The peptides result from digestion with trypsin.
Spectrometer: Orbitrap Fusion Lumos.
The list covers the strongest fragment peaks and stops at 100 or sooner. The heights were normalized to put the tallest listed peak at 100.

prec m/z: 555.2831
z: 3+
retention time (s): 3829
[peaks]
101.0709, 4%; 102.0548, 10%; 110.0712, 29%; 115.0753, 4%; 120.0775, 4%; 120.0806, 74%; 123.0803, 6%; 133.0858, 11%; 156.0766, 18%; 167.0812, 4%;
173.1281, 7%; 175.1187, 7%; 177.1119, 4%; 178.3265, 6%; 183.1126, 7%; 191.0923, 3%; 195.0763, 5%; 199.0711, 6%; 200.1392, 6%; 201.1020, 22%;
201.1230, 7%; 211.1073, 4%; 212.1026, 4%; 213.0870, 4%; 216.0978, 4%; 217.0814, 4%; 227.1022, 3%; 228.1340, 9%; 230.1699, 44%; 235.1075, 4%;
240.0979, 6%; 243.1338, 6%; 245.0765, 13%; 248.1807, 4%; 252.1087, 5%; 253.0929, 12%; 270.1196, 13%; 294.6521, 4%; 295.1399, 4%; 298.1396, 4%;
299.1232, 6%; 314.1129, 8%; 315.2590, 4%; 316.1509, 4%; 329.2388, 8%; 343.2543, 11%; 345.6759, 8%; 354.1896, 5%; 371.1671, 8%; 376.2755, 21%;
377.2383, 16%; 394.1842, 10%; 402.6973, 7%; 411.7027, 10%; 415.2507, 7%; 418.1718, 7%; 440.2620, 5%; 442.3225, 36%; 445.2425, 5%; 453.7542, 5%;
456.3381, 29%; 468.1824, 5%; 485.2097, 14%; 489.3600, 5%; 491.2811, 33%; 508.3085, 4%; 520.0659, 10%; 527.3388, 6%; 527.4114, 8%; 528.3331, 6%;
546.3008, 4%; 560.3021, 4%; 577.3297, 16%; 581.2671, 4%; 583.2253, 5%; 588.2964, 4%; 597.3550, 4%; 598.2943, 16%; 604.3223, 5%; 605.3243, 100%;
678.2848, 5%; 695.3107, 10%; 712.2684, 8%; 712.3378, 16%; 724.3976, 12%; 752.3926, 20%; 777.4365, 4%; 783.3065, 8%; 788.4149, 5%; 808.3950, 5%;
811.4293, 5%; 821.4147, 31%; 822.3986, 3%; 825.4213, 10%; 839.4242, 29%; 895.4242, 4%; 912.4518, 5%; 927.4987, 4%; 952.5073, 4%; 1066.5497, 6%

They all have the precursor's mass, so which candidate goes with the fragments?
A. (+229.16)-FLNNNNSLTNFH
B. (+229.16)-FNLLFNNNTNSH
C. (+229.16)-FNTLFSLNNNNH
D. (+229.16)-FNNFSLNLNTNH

Choice D, (+229.16)-FNNFSLNLNTNH.

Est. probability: 99%
Labelled peaks:
m/z 110.0712: imm. H
m/z 120.0806: imm. F
m/z 156.0766: y1
m/z 173.1281: internal SL-CO
m/z 183.1126: internal SL-H2O
m/z 200.1392: internal LN-CO
m/z 201.1230: internal SL
m/z 216.0978: internal NT
m/z 228.1340: internal LN
m/z 230.1699: whole tag
m/z 235.1075: internal FS
m/z 252.1087: y2-H2O
m/z 253.0929: y2-NH3
m/z 270.1196: y2
m/z 371.1671: y3
m/z 377.2383: b1
m/z 468.1824: y4-NH3
m/z 485.2097: y4
m/z 491.2811: b2
m/z 577.3297: a3
m/z 581.2671: y5-NH3
m/z 588.2964: b3-NH3
m/z 598.2943: y5
m/z 605.3243: b3
m/z 695.3107: y6-NH3
m/z 712.3378: y6
m/z 724.3976: a4
m/z 752.3926: b4
m/z 808.3950: y7-NH3
m/z 811.4293: a5
m/z 821.4147: b5-H2O
m/z 822.3986: b5-NH3
m/z 825.4213: y7
m/z 839.4242: b5
m/z 895.4242: y8-NH3
m/z 912.4518: y8
m/z 952.5073: b6
m/z 1066.5497: b7